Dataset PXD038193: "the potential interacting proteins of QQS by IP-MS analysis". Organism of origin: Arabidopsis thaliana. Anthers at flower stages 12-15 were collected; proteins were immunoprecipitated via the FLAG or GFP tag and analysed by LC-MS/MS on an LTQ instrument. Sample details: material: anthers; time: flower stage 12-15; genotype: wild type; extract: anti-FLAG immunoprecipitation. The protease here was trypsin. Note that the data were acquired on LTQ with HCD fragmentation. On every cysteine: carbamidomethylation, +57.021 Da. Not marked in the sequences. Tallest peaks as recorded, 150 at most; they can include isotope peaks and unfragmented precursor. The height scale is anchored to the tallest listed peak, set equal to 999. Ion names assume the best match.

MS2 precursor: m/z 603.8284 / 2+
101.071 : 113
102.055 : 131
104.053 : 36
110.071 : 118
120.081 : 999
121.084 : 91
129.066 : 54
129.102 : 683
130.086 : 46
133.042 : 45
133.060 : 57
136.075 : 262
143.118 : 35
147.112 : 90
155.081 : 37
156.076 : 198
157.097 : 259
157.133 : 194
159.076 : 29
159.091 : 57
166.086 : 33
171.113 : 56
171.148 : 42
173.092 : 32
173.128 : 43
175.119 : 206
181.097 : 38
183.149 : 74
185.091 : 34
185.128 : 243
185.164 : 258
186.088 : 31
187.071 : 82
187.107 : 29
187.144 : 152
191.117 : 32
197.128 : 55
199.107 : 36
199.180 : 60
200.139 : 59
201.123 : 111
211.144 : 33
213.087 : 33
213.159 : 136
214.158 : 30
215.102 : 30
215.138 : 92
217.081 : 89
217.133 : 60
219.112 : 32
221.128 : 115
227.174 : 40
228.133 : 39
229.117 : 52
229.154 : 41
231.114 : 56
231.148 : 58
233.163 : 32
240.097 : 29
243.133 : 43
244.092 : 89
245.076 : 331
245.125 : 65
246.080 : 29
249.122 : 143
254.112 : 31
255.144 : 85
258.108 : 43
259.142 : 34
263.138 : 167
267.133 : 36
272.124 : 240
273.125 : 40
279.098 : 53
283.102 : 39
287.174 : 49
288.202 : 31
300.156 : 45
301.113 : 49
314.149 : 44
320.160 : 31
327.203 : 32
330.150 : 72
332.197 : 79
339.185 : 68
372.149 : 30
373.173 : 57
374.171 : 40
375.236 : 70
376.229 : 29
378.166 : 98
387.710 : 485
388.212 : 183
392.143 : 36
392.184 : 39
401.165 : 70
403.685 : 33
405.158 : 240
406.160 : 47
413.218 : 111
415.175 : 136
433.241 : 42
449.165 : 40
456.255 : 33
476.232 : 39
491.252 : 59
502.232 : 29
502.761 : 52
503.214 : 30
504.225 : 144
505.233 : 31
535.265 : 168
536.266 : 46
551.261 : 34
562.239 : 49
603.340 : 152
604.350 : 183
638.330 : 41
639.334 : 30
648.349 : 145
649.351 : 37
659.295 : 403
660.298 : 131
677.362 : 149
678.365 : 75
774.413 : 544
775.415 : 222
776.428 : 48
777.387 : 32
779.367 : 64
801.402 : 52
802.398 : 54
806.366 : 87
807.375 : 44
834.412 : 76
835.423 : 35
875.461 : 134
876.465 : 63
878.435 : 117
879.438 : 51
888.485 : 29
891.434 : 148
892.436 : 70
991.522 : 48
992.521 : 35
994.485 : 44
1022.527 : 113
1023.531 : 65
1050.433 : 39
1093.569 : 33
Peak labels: 175.12 -> y1 +R; 288.20 -> y2 +L; 677.36 -> y5 +PEY; 339.19 -> y5^2; 774.41 -> y6 +P; 387.71 -> y6^2; 875.46 -> y7 +T; 1022.53 -> y8 +F; 1093.57 -> y9 +A; 185.13 -> b2 +LA; 332.20 -> b3 +F; 433.24 -> b4 +T; 502.76 -> y8-H2O^2; 157.13 -> a2; 320.16 -> internal-AFT; 102.06 -> imm. E; 120.08 -> imm. F; 136.08 -> imm. Y; 121.08 -> imm. F iso1; 388.21 -> y6^2 iso1; 678.37 -> y5 iso1; 775.42 -> y6 iso1; 876.47 -> y7 iso1; 1023.53 -> y8 iso1
Best hit: LAFTPPEYLR
Probability: 98%
Chemical formula: C58H87N13O15
Calculated mass: 1205.6445 Da
Precursor mass error: -1.8 ppm
Intensity explained: 31%
Bond coverage: 7 of 9
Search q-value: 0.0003